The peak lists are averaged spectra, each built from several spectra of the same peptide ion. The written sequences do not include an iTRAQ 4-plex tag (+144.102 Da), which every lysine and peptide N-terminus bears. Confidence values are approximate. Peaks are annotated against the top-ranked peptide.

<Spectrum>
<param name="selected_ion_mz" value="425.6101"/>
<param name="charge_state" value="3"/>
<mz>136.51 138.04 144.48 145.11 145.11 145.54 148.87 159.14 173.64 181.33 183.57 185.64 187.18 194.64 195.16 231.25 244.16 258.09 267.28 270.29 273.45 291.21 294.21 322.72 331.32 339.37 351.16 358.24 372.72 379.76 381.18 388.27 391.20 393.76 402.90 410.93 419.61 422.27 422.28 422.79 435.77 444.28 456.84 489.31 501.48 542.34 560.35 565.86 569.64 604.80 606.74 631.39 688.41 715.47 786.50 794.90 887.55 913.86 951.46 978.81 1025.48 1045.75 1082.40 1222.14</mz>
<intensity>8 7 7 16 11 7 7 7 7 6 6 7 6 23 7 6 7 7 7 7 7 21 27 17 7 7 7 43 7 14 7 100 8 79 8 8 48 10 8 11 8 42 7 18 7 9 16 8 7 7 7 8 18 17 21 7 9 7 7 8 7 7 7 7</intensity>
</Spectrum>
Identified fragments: 291.21 y1, 388.27 y2, 194.64 y2++, 489.31 y3, 560.35 y4, 631.39 y5, 688.41 y6, 294.21 b3++, 322.72 b4++, 715.47 b5, 358.24 b5++, 786.50 b6, 393.76 b6++, 887.55 b7, 444.28 b7++, 542.34 y4-H2O, 419.61 prec-H2O+++, 145.11 intact tag
Sequence: KVAGAATPK - firm, 99%
Modifications: only the fixed ones | Formula: C49[13C]9H103N14[15N]3O14 | Monoisotopic mass: 1273.8083 Da | Bond coverage: 6 of 8

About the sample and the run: Organism(s): Plasmodium falciparum. MS2 fragmentation method: HCD.